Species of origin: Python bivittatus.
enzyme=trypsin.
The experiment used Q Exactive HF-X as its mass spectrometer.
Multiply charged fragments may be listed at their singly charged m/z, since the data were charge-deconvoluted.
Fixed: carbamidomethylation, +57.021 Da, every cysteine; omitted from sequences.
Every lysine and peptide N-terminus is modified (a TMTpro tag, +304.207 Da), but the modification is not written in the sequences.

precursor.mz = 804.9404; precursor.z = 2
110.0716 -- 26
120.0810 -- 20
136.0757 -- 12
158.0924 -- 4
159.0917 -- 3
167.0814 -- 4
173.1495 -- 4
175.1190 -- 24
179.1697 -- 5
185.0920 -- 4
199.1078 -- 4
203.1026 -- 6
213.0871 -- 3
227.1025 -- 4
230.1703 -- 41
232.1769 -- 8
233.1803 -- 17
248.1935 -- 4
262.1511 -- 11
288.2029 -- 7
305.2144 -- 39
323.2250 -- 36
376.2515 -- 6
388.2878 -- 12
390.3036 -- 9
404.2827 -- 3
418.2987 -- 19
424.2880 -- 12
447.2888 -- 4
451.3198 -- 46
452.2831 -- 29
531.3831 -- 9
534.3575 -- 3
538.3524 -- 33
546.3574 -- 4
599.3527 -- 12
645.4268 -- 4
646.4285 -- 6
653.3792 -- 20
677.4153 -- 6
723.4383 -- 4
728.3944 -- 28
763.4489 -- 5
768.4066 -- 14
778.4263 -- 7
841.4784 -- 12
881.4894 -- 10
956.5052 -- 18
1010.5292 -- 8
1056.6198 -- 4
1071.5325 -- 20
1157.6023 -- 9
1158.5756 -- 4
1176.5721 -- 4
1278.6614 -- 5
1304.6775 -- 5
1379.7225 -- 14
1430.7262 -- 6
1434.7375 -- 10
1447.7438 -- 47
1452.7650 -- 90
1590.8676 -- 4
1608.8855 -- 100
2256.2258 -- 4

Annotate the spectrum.
451.3198 y1, 538.3524 y2, 653.3792 y3, 768.4066 y4, 881.4894 y5, 1010.5292 y6, 1157.6023 y7, 452.2831 b1, 599.3527 b2, 728.3944 b3, 841.4784 b4, 956.5052 b5, 1071.5325 b6, 424.2880 a1, 1608.8855 parent, 120.0810 imm. F, 305.2144 tag ion

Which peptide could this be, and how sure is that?
FFEIDDSK
ID confidence: 0.99
Also possible: -

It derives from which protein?
Protein spinster homolog 1 (SPNS1, A0A9F5MX82), residues 81 to 88.